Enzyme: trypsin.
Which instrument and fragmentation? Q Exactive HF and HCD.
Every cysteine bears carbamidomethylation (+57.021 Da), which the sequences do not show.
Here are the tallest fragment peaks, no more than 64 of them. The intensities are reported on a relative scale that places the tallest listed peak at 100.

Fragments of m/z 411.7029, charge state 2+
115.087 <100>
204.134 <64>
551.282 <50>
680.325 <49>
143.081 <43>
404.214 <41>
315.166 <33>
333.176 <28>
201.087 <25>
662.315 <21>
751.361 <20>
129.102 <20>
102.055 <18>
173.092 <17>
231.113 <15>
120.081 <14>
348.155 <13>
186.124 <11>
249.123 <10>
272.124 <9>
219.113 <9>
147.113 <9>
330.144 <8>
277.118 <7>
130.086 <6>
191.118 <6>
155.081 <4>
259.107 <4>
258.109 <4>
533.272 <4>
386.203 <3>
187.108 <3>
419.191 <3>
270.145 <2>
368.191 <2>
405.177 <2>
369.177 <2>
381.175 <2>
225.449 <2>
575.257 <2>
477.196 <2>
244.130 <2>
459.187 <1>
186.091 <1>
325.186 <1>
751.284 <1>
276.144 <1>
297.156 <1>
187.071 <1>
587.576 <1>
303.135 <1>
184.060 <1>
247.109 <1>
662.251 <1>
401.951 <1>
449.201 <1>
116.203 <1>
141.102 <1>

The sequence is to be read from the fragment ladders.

The precursor, m/z 411.7029 with charge state 2+, has neutral mass 821.391 Da.

y series read C-terminus first; origin at water plus a proton (19.018):
y1 147.113: +128.095 = K
y2 204.134: +57.021 = G
y3 333.176: +129.042 = E
y4 404.214: +71.038 = A
y5 551.282: +147.068 = F
y6 680.325: +129.043 = E
y7 751.361: +71.036 = A
Delta mass, final y ion to intact peptide (MH+): 71.04 = A

b series, read from the N-terminus, starting from a proton (1.007):
b2 143.081: +142.074 = tentatively A + A
b3 272.124: +129.043 = E
b4 419.191: +147.067 = F

It matches AAEFAEGK, which is 821.392 Da by calculation.

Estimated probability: 99%
Matched peaks: 102.055 = E immonium; 115.087 = a2; 120.081 = F immonium; 129.102 = y1-H2O; 130.086 = y1-NH3; 143.081 = b2; 147.113 = y1; 173.092 = internal AE-CO; 186.124 = y2-H2O; 187.071 = internal EG; 187.108 = y2-NH3; 191.118 = internal FA-CO; 201.087 = internal AE; 204.134 = y2; 219.113 = internal FA; 244.130 = a3; 249.123 = internal EF-CO; 258.109 = internal AEG; 259.107 = internal EF-H2O; 272.124 = b3; 276.144 = y5^2; 277.118 = internal EF; 315.166 = y3-H2O; 330.144 = internal AEF-H2O; 333.176 = y3; 348.155 = internal AEF; 386.203 = y4-H2O; 404.214 = y4; 405.177 = internal FAEG; 419.191 = b4; 477.196 = internal EFAE; 533.272 = y5-H2O; 551.282 = y5; 662.315 = y6-H2O; 680.325 = y6; 751.361 = y7